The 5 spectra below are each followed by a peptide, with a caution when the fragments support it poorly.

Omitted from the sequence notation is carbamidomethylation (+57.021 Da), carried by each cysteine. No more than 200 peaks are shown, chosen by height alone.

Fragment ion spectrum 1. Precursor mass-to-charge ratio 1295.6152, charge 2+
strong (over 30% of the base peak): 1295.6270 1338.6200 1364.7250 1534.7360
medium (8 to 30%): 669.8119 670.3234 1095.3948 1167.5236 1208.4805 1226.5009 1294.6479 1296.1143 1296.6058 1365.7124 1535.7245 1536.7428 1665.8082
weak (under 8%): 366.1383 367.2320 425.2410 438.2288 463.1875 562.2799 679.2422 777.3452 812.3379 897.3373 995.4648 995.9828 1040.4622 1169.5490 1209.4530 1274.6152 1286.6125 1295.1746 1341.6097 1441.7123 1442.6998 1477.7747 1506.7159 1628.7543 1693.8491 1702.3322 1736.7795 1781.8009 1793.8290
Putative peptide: (-17.03)-QGEHDEFADTIPVSEQEFIFIR
Match confidence: tentative
Also possible: n/a
Peak annotations: 679.24 is b(6), 897.34 is b(8), 1095.39 is b(10)-H2O, 1208.48 is b(11)-H2O, 1209.45 is b(11)-NH3, 1226.50 is b(11), 1286.61 is p-H2O(2+), 1364.73 is y(11)

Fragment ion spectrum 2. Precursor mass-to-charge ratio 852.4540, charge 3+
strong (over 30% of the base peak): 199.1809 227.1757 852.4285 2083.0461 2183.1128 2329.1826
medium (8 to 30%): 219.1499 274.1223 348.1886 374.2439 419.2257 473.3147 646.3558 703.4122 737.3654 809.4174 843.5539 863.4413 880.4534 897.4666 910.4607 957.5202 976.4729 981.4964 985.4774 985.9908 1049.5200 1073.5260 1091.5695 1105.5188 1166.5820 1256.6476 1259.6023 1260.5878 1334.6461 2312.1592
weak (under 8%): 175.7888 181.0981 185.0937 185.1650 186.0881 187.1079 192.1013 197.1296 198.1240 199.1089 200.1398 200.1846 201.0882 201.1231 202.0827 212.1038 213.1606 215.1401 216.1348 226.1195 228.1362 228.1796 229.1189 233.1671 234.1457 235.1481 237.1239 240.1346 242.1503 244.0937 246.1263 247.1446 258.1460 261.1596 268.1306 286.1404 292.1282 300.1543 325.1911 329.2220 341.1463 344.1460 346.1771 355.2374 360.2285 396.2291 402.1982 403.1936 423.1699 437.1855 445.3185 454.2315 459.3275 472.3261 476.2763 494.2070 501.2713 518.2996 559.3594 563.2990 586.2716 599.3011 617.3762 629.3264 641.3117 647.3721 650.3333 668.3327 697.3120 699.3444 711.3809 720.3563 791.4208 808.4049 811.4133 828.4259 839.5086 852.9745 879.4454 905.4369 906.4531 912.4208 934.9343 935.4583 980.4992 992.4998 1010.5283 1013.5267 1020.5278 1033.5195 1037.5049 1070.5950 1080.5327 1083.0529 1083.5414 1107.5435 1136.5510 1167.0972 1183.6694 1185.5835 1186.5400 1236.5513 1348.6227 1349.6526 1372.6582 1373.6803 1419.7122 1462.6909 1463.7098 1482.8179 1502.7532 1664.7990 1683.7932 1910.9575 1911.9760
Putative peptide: LIFVITRPQDIGEYTYQVANSK
Match confidence: confident
Also possible: n/a
Peak annotations: 185.17 is int(VI-CO), 186.09 is int(AN), 197.13 is int(IT-H2O), 198.12 is int(PQ-CO), 199.18 is a(2), 200.14 is int(QV-CO), 200.18 is a(2)+i, 201.12 is int(DI-CO), 202.08 is int(NS), 213.16 is int(VI), 215.14 is int(IT), 216.13 is y(2)-H2O, 219.15 is int(FV-CO), 226.12 is int(PQ), 227.18 is b(2), 228.14 is int(QV), 228.18 is b(2)+i, 229.12 is int(DI), 233.17 is int(IF-CO), 234.15 is y(2), 235.15 is y(2)+i, 244.09 is int(QD), 247.14 is int(FV), 261.16 is int(IF), 286.14 is int(DIG), 292.13 is int(YQ), 300.15 is int(IGE), 341.15 is int(PQD), 348.19 is y(3), 360.23 is int(IFV), 374.24 is b(3), 402.20 is y(4)-NH3, 419.23 is y(4), 445.32 is a(4), 454.23 is int(PQDI), 473.31 is b(4), 501.27 is y(5)-NH3, 518.30 is y(5), 629.33 is y(6)-NH3, 646.36 is y(6), 791.42 is y(7)-H2O, 809.42 is y(7), 843.55 is b(7), 910.46 is y(8), 976.47 is y(17)-H2O(2+), 985.48 is y(17)(2+), 1010.53 is b(17)-H2O(2+), 1033.52 is y(18)-NH3(2+), 1073.53 is y(9), 1083.05 is y(19)-NH3(2+), 1091.57 is y(19)(2+), 1183.67 is b(10), 1259.60 is y(11), 1372.66 is y(12), 1482.82 is b(13), 2083.05 is y(18), 2312.16 is y(20)-NH3, 2329.18 is y(20)

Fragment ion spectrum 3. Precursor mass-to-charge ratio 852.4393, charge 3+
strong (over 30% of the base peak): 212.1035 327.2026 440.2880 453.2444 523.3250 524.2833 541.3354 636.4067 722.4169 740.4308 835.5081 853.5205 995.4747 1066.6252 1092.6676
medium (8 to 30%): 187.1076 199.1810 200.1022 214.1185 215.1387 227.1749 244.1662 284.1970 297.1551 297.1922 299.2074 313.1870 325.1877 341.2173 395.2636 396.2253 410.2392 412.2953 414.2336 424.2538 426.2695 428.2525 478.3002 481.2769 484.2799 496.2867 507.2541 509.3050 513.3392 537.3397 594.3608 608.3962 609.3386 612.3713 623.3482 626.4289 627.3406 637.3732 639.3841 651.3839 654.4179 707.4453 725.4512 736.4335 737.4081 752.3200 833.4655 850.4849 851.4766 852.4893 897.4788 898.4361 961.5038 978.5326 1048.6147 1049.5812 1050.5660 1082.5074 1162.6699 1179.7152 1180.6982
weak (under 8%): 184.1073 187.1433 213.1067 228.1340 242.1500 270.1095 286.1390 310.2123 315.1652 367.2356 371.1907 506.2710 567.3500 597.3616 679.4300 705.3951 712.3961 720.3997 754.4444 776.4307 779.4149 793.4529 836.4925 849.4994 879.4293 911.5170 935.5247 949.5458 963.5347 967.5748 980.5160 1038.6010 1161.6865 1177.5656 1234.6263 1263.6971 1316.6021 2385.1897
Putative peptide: IGDVVLPGDLLFSFSPPEAGDANPK
Match confidence: fairly confident
Also possible: n/a
Peak annotations: 244.17 is y(2), 286.14 is b(3), 484.28 is b(5), 597.36 is b(6), 898.44 is y(9), 995.47 is y(10), 1082.51 is y(11), 1316.60 is y(13), 2385.19 is y(23)

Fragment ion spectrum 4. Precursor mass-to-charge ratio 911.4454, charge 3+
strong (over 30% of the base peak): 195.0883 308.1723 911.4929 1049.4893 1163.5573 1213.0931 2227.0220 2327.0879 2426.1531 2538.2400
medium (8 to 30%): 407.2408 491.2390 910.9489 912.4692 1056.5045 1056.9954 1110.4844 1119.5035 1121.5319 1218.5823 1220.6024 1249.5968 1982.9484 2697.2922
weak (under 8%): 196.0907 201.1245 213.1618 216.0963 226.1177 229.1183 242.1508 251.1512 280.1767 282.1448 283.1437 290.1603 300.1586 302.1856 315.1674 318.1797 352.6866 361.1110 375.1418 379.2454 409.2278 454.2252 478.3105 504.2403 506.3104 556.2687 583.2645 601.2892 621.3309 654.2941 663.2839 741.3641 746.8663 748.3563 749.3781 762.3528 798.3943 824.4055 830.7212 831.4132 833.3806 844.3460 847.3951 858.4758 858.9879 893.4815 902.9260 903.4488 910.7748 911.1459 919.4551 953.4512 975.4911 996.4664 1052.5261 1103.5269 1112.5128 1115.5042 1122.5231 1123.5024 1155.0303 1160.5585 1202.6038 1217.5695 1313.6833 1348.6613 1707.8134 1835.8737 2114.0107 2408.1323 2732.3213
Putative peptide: GHIVVDEFQNTSRPGVYAVGDVCGR
Match confidence: confident
Also possible: n/a
Peak annotations: 195.09 is b(2), 196.09 is b(2)+i, 213.16 is int(IV), 216.10 is int(NT), 251.15 is int(HI), 280.18 is a(3), 290.16 is b(3)-H2O, 308.17 is b(3), 375.14 is y(3)-NH3, 379.25 is a(4), 407.24 is b(4), 478.31 is a(5), 491.24 is y(4), 506.31 is b(5), 621.33 is b(6), 663.28 is y(6), 746.87 is y(14)(2+), 762.35 is y(7), 833.38 is y(8), 996.47 is y(9), 1056.50 is y(19)(2+), 1121.53 is b(21)(2+), 1155.03 is y(21)-NH3(2+), 1163.56 is y(21)(2+), 1213.09 is y(22)(2+), 1249.60 is y(12), 1707.81 is y(16), 1835.87 is y(17), 1982.95 is y(18), 2227.02 is y(20), 2408.13 is y(22)-NH3, 2538.24 is y(23), 2732.32 is p

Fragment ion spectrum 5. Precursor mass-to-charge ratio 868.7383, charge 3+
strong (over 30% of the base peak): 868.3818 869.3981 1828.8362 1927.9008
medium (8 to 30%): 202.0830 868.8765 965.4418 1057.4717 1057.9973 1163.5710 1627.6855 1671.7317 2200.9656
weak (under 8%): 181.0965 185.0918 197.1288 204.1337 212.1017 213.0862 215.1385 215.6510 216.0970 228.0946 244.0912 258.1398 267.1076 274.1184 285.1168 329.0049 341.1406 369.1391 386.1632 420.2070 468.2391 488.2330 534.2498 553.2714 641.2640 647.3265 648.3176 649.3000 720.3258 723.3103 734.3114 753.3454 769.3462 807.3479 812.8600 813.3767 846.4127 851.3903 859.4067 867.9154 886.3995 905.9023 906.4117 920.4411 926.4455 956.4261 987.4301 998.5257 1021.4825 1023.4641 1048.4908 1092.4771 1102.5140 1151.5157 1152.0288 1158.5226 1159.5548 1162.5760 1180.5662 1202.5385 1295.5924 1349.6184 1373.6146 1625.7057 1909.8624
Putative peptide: NSTTSWVGFSGGQHHTLCLNSEGK
Match confidence: confident
Also possible: n/a
Peak annotations: 197.13 is int(TL-H2O), 202.08 is b(2), 204.13 is y(2), 215.14 is int(TL), 274.12 is int(SW), 285.12 is b(3)-H2O, 386.16 is b(4)-H2O, 420.21 is y(4), 534.25 is y(5), 647.33 is y(6), 648.32 is y(11)(2+), 769.35 is y(14)(2+), 807.35 is y(7), 812.86 is y(15)(2+), 886.40 is y(16)(2+), 905.90 is y(17)-H2O(2+), 906.41 is y(17)-NH3(2+), 920.44 is y(8), 1021.48 is y(9), 1048.49 is y(19)-H2O(2+), 1057.47 is y(19)(2+), 1092.48 is y(20)-NH3(2+), 1151.52 is y(21)(2+), 1295.59 is y(11), 1828.84 is y(17), 1909.86 is y(18)-H2O, 1927.90 is y(18), 2200.97 is y(20)

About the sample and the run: Sample origin: Danio rerio. The study asks how Notch signaling affects bone regeneration after mandibular injury in zebrafish, using pharmacological Notch inhibition and conditional transgenic Notch stimulation. Proteomics of the regenerating mandible tissue was used to examine how Notch shapes the metabolic landscape of the callus. Homogenized mandible tissue protein (200 µg) digested by FASP with LysC and trypsin, C18 desalted; nanoUPLC 180 min reversed-phase gradient on Q Exactive HF, positive ESI, Top15 data-dependent HCD. Enzyme used for proteolysis: trypsin. For these measurements the instrument was Q Exactive HF. These are deconvoluted peaks, so an ion of higher charge, the precursor included, can appear at its 1+ m/z.